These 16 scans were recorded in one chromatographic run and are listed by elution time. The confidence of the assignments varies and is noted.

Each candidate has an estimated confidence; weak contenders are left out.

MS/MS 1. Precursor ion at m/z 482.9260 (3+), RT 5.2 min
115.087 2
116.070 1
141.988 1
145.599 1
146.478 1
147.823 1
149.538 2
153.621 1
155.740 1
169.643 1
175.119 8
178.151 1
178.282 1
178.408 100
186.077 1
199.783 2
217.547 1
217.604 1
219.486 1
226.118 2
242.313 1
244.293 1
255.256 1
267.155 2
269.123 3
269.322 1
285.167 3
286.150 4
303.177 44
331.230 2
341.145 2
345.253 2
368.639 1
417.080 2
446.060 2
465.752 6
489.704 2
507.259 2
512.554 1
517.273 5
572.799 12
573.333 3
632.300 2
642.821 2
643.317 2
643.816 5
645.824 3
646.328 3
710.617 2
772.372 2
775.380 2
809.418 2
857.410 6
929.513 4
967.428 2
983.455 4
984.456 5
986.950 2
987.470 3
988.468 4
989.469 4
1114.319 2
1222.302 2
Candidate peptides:
- (tmtpro)-ERPQDVDQR, 0.90
Calculated monoisotopic mass: 1445.7547 Da
Explained intensity: 33%
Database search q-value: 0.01
Neutral mass: 1445.756 Da
Fragment ions: 175.119 = y1 | 285.167 = y2-H2O | 286.150 = y2-NH3 | 303.177 = y2 | 341.145 = PQD internal | 465.752 = b5++ | 507.259 = y8++ | 517.273 = y4 | 572.799 = b7++ | 573.333 = b2-NH3 | 632.300 = y5 | 857.410 = y7

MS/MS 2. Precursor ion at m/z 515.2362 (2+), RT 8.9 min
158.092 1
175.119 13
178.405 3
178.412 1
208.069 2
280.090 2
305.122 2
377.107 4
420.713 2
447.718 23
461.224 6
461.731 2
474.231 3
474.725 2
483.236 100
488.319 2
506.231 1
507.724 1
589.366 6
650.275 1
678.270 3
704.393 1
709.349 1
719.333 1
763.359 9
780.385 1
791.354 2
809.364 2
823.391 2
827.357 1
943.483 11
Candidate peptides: no confident match
Neutral mass: 1028.458 Da

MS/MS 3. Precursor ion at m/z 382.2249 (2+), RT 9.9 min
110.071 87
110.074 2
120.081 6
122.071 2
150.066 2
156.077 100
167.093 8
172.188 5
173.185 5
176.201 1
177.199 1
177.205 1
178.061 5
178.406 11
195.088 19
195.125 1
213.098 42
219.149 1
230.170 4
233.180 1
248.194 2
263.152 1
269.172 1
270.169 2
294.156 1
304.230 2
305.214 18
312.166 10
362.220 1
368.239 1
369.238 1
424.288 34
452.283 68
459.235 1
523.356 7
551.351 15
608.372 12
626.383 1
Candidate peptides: unidentified
Neutral mass: 762.435 Da

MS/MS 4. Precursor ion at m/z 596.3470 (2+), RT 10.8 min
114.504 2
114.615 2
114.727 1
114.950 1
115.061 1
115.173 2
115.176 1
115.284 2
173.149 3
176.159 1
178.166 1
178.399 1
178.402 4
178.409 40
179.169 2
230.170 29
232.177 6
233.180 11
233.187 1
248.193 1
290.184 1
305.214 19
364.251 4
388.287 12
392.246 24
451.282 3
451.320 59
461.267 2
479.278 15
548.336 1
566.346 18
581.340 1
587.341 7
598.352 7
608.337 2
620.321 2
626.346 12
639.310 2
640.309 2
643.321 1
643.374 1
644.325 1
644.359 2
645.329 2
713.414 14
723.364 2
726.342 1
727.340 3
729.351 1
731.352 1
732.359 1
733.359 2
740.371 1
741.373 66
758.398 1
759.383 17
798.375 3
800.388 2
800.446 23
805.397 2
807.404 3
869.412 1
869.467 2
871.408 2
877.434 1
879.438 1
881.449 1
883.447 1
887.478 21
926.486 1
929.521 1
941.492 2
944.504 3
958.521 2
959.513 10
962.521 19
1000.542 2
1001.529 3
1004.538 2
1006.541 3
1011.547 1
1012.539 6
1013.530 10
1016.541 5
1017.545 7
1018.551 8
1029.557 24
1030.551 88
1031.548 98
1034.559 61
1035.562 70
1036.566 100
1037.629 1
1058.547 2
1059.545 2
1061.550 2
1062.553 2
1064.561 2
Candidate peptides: unassigned
Neutral mass: 1190.679 Da

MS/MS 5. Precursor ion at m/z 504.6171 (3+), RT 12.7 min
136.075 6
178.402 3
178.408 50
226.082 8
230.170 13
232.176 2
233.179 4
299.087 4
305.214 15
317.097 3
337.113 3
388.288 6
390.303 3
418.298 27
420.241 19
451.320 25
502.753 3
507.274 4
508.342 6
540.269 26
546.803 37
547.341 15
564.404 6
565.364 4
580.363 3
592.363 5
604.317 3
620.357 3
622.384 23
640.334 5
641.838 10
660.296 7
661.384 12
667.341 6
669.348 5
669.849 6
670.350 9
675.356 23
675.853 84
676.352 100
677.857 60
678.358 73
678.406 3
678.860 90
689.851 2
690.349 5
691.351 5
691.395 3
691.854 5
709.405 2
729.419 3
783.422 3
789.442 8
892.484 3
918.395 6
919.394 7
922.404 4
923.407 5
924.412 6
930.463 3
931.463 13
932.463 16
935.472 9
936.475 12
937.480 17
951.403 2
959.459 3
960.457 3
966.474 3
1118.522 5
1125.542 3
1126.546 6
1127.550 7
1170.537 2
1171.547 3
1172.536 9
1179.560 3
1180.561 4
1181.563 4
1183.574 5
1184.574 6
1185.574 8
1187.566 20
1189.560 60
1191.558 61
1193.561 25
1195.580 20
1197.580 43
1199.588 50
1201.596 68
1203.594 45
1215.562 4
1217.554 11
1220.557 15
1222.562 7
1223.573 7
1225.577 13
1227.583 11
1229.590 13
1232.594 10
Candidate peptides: no confident match
Neutral mass: 1510.829 Da

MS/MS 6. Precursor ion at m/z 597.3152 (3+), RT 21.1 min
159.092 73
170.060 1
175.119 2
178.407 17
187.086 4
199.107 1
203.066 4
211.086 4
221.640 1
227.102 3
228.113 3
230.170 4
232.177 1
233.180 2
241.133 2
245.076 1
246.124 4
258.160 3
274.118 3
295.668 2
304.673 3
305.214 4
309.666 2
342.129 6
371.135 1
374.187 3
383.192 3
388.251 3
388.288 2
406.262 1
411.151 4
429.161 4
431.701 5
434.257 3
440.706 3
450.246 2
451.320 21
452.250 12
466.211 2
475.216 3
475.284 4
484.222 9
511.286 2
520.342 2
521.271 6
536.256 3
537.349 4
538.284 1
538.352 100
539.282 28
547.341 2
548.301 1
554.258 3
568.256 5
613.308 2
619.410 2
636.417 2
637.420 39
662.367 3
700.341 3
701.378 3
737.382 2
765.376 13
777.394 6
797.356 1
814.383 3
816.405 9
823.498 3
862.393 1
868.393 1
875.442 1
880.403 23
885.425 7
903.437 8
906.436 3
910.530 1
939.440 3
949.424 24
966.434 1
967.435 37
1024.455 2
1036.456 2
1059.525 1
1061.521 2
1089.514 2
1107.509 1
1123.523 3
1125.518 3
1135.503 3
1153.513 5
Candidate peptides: no reliable match
Neutral mass: 1788.924 Da
Several fragments fit a peptide of similar m/z: (tmtpro)-EIDDEANSYFQR (3+, m/z 597.62): 175.119 = y1 | 450.246 = y3 | 547.341 = b2 | 613.308 = y4 | 662.367 = b3 | 700.341 = y5 | 777.394 = b4 | 814.383 = y6 | 885.425 = y7 | 906.436 = b5

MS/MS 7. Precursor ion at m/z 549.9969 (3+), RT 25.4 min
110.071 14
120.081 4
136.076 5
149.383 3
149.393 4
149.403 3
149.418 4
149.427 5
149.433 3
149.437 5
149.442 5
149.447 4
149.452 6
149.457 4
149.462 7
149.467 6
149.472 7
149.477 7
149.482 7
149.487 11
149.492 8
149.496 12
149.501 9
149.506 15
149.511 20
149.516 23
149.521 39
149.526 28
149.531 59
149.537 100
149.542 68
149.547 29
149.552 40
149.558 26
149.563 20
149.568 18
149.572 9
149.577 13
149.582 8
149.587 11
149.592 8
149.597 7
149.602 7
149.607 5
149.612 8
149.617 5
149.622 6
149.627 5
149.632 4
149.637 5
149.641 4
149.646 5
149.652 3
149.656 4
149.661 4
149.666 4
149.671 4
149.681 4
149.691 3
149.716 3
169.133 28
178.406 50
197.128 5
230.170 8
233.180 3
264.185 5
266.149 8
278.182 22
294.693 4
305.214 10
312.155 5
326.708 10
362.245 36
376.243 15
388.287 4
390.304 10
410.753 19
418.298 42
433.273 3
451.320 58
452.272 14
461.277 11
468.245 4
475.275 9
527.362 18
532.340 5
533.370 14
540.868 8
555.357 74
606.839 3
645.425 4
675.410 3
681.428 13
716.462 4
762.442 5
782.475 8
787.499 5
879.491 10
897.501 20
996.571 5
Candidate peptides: none found
Neutral mass: 1646.969 Da
Several fragments fit a peptide of similar m/z: (tmtpro)-GAVLAAVSSHK(tmtpro) (3+, m/z 550.00): 433.273 = b2 | 451.320 = y1 | 532.340 = b3 | 645.425 = b4 | 675.410 = y3 | 716.462 = b5 | 762.442 = y4 | 787.499 = b6

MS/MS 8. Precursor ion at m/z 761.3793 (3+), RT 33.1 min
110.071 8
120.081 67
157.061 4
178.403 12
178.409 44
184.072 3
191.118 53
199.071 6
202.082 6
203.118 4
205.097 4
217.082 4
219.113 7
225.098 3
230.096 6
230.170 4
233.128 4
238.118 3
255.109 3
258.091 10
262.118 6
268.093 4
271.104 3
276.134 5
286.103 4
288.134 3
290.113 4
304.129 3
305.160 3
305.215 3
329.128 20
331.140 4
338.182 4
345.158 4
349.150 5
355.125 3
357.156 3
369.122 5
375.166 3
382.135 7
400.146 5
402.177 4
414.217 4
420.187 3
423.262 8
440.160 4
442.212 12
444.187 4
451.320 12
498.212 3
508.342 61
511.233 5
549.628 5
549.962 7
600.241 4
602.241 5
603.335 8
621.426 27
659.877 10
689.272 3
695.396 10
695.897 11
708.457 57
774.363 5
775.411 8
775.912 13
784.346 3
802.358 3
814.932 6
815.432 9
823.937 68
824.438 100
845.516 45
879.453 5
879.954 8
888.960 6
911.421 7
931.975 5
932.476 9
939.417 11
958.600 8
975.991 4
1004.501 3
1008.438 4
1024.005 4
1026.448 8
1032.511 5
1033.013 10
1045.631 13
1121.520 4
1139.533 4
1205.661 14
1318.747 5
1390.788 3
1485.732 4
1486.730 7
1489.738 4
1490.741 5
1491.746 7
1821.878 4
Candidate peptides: no confident match
Neutral mass: 2281.116 Da

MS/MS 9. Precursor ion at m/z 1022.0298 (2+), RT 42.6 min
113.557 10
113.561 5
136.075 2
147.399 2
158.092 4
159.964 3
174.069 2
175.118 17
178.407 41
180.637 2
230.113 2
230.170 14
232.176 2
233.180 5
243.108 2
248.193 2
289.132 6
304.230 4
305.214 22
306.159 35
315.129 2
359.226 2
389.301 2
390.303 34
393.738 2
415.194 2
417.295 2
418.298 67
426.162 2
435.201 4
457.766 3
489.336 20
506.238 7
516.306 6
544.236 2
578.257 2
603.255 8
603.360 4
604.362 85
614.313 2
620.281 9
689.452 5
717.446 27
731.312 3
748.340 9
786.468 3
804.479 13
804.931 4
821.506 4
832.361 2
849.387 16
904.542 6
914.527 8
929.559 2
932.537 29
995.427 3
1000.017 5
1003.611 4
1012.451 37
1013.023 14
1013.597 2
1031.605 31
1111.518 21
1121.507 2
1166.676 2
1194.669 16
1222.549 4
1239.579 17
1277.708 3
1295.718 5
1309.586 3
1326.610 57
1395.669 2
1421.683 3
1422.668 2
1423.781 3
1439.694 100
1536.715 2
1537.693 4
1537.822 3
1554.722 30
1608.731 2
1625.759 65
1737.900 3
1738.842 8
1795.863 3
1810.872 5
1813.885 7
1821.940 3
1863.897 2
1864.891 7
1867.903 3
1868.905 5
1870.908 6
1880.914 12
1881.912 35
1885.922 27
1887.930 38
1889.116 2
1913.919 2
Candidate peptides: no reliable match
Neutral mass: 2042.045 Da

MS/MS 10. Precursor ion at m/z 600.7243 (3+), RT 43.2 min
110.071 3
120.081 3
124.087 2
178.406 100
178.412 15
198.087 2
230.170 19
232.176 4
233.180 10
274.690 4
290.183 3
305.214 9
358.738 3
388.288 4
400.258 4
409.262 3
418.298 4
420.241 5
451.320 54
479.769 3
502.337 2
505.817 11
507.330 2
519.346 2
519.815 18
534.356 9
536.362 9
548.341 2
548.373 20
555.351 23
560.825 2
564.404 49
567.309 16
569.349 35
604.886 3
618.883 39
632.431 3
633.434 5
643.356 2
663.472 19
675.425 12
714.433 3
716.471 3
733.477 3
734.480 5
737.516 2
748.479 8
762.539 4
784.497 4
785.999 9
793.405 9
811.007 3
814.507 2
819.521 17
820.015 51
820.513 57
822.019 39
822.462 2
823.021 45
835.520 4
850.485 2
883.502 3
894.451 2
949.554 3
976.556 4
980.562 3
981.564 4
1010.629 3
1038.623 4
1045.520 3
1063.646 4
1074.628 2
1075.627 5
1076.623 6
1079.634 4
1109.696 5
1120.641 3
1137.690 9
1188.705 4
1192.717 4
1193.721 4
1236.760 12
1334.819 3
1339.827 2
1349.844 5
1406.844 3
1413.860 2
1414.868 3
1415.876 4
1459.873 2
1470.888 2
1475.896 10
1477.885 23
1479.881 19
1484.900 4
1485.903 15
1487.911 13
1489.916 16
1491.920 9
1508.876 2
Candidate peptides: no confident match
Neutral mass: 1799.151 Da

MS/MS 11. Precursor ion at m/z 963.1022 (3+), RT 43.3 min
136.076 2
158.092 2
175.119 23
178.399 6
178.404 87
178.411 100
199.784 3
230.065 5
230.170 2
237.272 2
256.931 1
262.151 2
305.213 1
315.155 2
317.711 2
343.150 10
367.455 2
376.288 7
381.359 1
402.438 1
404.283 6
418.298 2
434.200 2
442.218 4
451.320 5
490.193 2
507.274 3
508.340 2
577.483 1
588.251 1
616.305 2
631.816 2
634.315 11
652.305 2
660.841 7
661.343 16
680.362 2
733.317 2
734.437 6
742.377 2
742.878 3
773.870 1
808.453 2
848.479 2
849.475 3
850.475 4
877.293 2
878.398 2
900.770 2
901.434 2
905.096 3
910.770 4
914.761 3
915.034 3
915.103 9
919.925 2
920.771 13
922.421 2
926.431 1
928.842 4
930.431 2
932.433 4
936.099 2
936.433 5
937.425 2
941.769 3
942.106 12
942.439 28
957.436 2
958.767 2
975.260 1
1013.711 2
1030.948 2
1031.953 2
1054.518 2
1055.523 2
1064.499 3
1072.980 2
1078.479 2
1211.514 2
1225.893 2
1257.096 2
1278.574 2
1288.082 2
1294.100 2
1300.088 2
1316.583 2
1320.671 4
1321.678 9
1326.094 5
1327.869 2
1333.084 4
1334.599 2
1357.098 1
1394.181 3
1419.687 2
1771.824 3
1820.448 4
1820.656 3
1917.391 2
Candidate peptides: unknown
Neutral mass: 2886.285 Da

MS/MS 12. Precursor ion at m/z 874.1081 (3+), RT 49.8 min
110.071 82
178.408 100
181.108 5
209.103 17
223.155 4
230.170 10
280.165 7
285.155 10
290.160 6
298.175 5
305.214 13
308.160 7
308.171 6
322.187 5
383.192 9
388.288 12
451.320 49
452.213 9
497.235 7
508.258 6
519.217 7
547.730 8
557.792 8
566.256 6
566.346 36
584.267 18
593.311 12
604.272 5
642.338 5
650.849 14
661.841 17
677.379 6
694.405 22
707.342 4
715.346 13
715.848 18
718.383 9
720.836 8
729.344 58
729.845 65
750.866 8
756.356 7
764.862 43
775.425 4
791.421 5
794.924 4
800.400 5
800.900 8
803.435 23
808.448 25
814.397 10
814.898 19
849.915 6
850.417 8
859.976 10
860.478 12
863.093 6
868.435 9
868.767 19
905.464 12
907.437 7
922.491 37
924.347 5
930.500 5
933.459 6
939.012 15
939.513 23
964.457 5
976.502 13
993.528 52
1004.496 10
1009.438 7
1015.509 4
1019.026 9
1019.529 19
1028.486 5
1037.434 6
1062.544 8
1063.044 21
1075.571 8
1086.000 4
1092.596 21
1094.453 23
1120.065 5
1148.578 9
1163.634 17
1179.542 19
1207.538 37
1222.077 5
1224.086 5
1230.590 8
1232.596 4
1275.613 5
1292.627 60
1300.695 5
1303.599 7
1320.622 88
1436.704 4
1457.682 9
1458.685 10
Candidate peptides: none found
Neutral mass: 2619.302 Da

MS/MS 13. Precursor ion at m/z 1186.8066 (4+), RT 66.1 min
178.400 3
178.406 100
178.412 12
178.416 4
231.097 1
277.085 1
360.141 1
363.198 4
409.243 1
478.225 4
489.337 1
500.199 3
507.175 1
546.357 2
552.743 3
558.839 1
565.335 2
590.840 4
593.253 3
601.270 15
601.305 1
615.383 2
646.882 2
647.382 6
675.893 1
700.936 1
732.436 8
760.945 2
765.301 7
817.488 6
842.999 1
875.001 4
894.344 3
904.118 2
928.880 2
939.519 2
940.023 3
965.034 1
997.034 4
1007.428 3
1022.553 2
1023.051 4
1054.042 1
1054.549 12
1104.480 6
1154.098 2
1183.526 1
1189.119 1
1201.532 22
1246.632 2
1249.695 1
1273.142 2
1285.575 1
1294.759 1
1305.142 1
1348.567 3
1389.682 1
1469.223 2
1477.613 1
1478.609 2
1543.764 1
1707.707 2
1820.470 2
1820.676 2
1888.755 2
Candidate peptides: unassigned
Neutral mass: 4743.197 Da

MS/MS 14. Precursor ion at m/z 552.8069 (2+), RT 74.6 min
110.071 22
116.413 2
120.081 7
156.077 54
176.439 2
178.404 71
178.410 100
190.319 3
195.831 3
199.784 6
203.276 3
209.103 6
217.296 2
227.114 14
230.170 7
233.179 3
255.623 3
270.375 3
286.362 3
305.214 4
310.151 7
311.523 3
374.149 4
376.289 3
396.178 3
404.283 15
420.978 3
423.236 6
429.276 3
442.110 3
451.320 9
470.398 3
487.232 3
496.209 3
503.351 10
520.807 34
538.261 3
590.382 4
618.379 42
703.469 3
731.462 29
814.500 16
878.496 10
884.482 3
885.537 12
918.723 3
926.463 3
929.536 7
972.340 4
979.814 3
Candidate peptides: not identified
Neutral mass: 1103.599 Da

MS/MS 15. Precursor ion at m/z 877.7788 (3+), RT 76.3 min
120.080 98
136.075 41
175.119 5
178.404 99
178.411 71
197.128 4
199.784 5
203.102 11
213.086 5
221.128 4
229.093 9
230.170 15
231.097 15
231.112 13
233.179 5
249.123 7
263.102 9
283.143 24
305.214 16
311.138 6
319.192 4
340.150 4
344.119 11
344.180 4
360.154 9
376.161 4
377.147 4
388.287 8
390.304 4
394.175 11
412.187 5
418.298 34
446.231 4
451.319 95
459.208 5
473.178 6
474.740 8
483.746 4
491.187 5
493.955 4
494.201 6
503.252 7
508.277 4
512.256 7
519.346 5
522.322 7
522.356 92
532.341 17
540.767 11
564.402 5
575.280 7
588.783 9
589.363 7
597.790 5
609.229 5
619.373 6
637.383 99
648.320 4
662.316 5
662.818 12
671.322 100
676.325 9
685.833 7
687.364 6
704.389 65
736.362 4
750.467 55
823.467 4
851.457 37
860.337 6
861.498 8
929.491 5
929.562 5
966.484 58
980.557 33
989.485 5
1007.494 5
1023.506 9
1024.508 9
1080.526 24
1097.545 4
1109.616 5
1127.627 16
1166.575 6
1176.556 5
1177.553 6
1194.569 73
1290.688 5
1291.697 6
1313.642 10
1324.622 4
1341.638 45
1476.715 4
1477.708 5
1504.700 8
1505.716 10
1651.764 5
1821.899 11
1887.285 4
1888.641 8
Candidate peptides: unidentified
Neutral mass: 2630.315 Da

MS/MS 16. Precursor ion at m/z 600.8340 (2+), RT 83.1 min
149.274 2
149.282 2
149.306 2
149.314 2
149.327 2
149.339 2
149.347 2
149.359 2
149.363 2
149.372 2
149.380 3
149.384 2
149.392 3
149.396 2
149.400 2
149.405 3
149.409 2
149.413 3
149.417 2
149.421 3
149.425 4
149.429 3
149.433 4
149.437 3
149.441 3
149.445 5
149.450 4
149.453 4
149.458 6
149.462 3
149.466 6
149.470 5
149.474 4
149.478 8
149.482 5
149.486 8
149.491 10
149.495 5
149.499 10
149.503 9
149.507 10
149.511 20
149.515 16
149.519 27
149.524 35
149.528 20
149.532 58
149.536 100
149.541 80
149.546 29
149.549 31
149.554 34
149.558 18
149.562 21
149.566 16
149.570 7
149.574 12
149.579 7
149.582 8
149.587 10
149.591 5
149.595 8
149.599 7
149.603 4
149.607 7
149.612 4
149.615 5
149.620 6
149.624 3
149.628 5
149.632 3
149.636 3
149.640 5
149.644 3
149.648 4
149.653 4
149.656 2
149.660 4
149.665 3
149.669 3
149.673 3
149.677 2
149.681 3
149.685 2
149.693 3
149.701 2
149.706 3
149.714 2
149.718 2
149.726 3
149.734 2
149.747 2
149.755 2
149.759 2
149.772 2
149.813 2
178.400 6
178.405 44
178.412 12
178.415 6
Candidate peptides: no peptide assigned
Neutral mass: 1199.653 Da

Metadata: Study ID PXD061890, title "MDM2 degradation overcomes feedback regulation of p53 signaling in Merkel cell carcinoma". This sample is of Homo sapiens origin. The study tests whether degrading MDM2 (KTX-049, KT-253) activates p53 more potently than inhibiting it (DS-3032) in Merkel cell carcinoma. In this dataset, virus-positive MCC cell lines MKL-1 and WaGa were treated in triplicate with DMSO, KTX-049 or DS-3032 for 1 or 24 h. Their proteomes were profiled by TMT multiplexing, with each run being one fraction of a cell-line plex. Cells lysed in 8 M urea/EPPS, reduced (TCEP), alkylated (iodoacetamide), methanol-chloroform precipitated, trypsin digested, TMT labelled and fractionated; analysed on Orbitrap Fusion Lumos. Peptides were produced with trypsin as the protease. Acquisition: HCD on Orbitrap Fusion Lumos.